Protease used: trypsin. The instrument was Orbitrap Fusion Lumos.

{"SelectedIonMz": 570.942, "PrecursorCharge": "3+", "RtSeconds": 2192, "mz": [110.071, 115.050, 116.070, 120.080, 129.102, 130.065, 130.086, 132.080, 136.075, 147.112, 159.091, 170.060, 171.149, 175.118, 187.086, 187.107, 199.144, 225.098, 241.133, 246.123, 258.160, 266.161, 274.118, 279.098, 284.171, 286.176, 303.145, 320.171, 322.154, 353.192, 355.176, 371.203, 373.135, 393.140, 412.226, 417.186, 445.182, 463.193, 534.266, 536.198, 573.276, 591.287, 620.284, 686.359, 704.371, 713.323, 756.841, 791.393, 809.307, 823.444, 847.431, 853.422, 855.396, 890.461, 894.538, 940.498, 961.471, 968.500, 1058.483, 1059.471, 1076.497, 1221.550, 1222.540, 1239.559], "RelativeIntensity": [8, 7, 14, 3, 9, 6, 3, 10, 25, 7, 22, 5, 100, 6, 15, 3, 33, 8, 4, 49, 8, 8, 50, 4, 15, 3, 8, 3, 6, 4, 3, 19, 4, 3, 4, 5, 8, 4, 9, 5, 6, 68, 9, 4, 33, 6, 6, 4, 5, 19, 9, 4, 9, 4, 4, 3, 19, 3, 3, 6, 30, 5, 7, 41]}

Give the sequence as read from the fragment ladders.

The precursor m/z of 570.942 at charge 3+ translates to a neutral mass of 1709.804 Da.

y fragments, read from the C-terminus, starting with one water and one proton (19.018):
y1 147.112: +128.094 = K
y2 284.171: +137.059 = H
y3 371.203: +87.032 = S
y4 534.266: +163.063 = Y
y5 591.287: +57.021 = G
y6 704.371: +113.084 = L/I
y7 847.431: +143.060 = E(+14.02)
y8 961.471: +114.040 = N
y9 1076.497: +115.026 = D
y10 1239.559: +163.062 = Y
Interval from the last y ion to the full peptide (MH+): 471.25 = residues left unassigned

Start at 1.007 (a proton) and follow the b series from the N-terminus:
b2 199.144: +198.137 = perhaps V + V
b3 286.176: +87.032 = S

From b 286.176, y 1239.559 and the neutral mass: 186.08 = W

What the steps support is <gap 198.137>SWYDNE[Methyl]LGYSHK; they leave the rest open. L = Leu or Ile.

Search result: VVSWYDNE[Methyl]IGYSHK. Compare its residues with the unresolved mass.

198.137 Da is VV, whose residues add up to 198.137.
Its calculated mass is 1709.805 Da, and the precursor gives 1709.804.

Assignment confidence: strong, 90%
Fragment matches: a2 (171.149), y5 (591.287), int(SW) (274.118), int(SW-CO) (246.123), y10 (1239.559), y6 (704.371), b2 (199.144), y9 (1076.497), imm(Y) (136.075), imm(W) (159.091), y8 (961.471), y3 (371.203), y2 (284.171), y1-H2O (129.102), y7 (847.431), y10++ (620.284), y4 (534.266), int(GYSH) (445.182), y2-H2O (266.161), int(SH) (225.098), imm(H) (110.071), y1 (147.112), y10-NH3 (1222.540), y12++ (756.841), y5-H2O (573.276), y9-NH3 (1059.471), y11++ (713.323), y10-H2O (1221.550), int(YDNE[Methyl]) (536.198), int(YD) (279.098), y3-H2O (353.192), y6-H2O (686.359), int(DNE[Methyl]) (373.135), y9-H2O (1058.483), int(YDN) (393.140), y1-NH3 (130.086), b3 (286.176), int(VS) (187.107)